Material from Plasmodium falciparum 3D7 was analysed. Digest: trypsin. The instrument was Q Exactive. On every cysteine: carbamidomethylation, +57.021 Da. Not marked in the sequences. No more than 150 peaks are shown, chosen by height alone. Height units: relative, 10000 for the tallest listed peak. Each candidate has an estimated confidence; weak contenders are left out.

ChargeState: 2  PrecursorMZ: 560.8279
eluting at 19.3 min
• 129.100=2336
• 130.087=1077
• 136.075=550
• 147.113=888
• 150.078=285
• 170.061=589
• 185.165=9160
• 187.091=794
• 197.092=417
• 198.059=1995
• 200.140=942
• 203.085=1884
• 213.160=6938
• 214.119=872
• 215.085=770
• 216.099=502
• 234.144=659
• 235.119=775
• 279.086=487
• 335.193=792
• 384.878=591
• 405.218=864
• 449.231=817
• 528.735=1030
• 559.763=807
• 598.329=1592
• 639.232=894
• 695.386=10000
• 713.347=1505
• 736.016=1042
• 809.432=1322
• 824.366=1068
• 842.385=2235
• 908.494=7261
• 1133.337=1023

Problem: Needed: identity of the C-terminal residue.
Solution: That is lysine (K).

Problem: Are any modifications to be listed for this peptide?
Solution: Negative.

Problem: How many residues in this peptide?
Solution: 10 residues long.

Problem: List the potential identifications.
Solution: {"VIVNPHQVSK": 0.99}

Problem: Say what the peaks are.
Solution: 130.087 = y1-NH3 | 147.113 = y1 | 185.165 = a2 | 213.160 = b2 | 214.119 = int. VN | 234.144 = y2 | 235.119 = int. PH | 405.218 = y7^2 | 598.329 = y5 | 695.386 = y6 | 809.432 = y7 | 908.494 = y8

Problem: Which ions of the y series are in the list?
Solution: y1, y2, y5, y6, y7 and y8.

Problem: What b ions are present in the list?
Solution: b2.

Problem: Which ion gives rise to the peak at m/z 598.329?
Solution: The ion observed at m/z 598.329 is y5. It represents the last 5 residues (HQVSK), charge 1+.